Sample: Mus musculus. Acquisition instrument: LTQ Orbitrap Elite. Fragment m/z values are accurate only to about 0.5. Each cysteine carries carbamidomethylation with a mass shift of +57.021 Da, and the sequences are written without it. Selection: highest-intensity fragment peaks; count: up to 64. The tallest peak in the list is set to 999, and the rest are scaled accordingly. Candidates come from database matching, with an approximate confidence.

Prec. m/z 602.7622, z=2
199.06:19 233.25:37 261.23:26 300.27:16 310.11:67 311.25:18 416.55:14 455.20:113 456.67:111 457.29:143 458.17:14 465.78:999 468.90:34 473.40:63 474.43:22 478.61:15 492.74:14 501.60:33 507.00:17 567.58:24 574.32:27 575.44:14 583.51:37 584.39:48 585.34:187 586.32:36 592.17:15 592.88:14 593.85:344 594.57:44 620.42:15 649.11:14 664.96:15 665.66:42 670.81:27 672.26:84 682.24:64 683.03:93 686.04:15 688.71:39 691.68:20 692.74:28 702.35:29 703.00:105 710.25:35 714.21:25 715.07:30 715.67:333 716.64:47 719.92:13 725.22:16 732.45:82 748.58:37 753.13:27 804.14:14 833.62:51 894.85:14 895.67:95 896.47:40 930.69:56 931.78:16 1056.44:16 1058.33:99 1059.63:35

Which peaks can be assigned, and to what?
310.11 (y2 +YK); 457.29 (y3 +F); 585.34 (y4 +Q); 732.45 (y5 +F); 833.62 (y6 +T); 930.69 (y7 +P); 465.78 (y7++); 473.40 (b4); 748.58 (b6 +FQ); 895.67 (b7 +F); 1058.33 (b8 +Y); 455.20 (b4-H2O); 593.85 (p-H2O++); 458.17 (y3 13C); 474.43 (b4 13C); 586.32 (y4 13C); 931.78 (y7 13C)

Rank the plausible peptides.
* (-17.03)-CMPTFQFYK (confidence 0.99)

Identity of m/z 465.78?
The ion y7++ gives the peak at m/z 465.78; it corresponds to the last 7 residues (PTFQFYK), charge 2+.

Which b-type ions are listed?
b4, b6, b7 and b8.